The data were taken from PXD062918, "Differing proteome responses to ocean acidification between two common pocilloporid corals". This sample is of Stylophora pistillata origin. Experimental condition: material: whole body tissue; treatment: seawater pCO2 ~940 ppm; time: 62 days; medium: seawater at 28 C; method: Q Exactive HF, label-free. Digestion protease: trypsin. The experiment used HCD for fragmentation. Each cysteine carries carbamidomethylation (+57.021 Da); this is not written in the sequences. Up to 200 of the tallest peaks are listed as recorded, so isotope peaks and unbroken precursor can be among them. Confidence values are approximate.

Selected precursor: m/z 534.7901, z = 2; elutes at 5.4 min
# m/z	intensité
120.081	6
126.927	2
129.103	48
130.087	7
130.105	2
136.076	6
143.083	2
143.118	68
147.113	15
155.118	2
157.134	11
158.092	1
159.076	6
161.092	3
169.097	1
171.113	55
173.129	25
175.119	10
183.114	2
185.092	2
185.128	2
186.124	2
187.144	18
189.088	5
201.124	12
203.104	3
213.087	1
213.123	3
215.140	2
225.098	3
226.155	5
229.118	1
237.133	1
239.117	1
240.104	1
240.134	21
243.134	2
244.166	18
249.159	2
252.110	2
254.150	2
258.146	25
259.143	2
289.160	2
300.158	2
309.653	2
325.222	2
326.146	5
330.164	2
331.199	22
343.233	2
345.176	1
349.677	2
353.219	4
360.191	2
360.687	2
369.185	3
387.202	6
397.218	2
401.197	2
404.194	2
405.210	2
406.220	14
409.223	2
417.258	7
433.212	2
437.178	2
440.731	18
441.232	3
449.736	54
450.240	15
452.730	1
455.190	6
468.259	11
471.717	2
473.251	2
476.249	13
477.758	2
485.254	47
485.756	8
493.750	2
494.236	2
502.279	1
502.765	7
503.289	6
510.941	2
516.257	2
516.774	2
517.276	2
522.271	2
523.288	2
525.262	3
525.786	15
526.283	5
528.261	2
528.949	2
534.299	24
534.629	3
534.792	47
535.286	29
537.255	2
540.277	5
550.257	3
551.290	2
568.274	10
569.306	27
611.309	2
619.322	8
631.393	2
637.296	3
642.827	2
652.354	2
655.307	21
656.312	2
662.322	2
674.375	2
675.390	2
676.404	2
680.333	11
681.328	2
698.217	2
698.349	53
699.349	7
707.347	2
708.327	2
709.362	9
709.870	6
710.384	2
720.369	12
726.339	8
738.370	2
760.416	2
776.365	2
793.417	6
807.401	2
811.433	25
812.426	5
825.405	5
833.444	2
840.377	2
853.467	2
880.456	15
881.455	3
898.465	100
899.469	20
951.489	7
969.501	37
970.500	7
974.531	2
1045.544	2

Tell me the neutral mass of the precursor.
The neutral mass is 1067.566 Da, from (m/z − 1.00728) × 2.

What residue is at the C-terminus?
K, lysine.

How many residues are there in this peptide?
10 residues long.

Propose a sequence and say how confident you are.
VASLETHSPK
Assignment confidence: 99%

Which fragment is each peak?
* 898.465 = y8
* 143.118 = a2
* 171.113 = b2
* 449.736 = y8^2+
* 698.349 = y6
* 129.103 = y1-H2O
* 534.792 = p^2+
* 485.254 = y9^2+
* 969.501 = y9
* 569.306 = y5
* 811.433 = y7
* 173.129 = internal SL-CO
* 258.146 = b3
* 331.199 = y3
* 240.134 = b3-H2O
* 899.469 = y8 isotope
* 244.166 = y2
* 440.731 = y8-H2O^2+
* 880.456 = y8-H2O
* 525.786 = p-H2O^2+
* 450.240 = y8^2+ isotope
* 147.113 = y1
* 406.220 = y7^2+
* 476.249 = y9-H2O^2+
* 720.369 = b7-H2O
* 201.124 = internal SL
* 468.259 = y4
* 680.333 = y6-H2O
* 485.756 = y9^2+ isotope
* 130.087 = y1-NH3
* 699.349 = y6 isotope
* 970.500 = y9 isotope
* 951.489 = y9-H2O
* 793.417 = y7-H2O
* 455.190 = internal ETHS
* 159.076 = internal AS
* 326.146 = internal THS
* 226.155 = y2-H2O
* 526.283 = p-H2O^2+ isotope
* 825.405 = b8
* 353.219 = b4-H2O
* 881.455 = y8-H2O isotope
* 225.098 = internal HS
* 441.232 = y8-H2O^2+ isotope
* 215.140 = internal LE-CO
* 681.328 = y6-NH3
* 349.677 = y6^2+
* 185.092 = internal SP
* 360.687 = b7-H2O^2+
* 183.114 = internal SL-H2O
* 330.164 = internal SLE
* 130.105 = y1-H2O isotope
* 551.290 = y5-H2O
* 243.134 = internal LE
* 807.401 = b8-H2O
* 397.218 = y7-H2O^2+
* 239.117 = internal TH
* 452.730 = b9-H2O^2+

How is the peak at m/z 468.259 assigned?
m/z 468.259 is labelled y4, which refers to the last 4 residues (HSPK), charge 1+.

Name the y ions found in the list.
y1, y2, y3, y4, y5, y6, y7, y8 and y9.

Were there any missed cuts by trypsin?
Zero missed sites.